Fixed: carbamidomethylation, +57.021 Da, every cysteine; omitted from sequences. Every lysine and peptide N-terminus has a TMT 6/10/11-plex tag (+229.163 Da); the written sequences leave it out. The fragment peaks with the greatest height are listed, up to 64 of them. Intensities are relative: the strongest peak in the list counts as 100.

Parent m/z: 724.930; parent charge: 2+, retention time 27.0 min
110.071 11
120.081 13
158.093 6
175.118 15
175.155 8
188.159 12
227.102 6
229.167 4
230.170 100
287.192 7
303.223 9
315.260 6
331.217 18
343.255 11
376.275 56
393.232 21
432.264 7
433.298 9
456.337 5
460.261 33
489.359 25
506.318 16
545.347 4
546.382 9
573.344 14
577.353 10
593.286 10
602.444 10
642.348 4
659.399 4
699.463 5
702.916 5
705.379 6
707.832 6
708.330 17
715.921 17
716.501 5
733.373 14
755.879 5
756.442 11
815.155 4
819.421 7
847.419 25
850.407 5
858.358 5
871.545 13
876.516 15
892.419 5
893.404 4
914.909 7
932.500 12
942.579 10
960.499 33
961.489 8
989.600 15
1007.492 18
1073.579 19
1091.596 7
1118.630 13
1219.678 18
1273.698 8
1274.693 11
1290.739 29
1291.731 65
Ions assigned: 376.275 = y1 +K | 489.359 = y2 +L | 602.444 = y3 +L | 876.516 = y5 +CN | 989.600 = y6 +L | 331.217 = b1 +T | 460.261 = b2 +E | 573.344 = b3 +L | 733.373 = b4 +C | 847.419 = b5 +N | 960.499 = b6 +L | 1073.579 = b7 +L | 699.463 = y4-NH3 | 303.223 = a1 | 432.264 = a2 | 545.347 = a3 | 705.379 = a4 | 819.421 = a5 | 932.500 = a6 | 715.921 = prec-H2O++ | 230.170 = intact tag
Candidate sequences:
1) TELCNLLK (confidence 99%)
Modified residues: only the fixed ones
Molecular formula: C58[13C]8H115N13[15N]2O18S
Protein match: Kinesin family member 15 (KIF15, A0A8V0Z5V9)
Position in protein: 905-912
Species: Gallus gallus

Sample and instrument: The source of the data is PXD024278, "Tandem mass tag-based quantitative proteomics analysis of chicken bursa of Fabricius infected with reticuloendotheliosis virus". The biological source of the sample is Gallus gallus. Bursa ground in liquid nitrogen, TCA/acetone precipitation, SDS lysis, trypsin digestion, TMT labelling and pooling, high-pH reversed-phase fractionation into 6 fractions; nanoLC (EASY-nLC 1000) Q Exactive Plus DDA. Enzymatic digestion was performed using trypsin. How were the spectra acquired? On Q Exactive Plus, using HCD.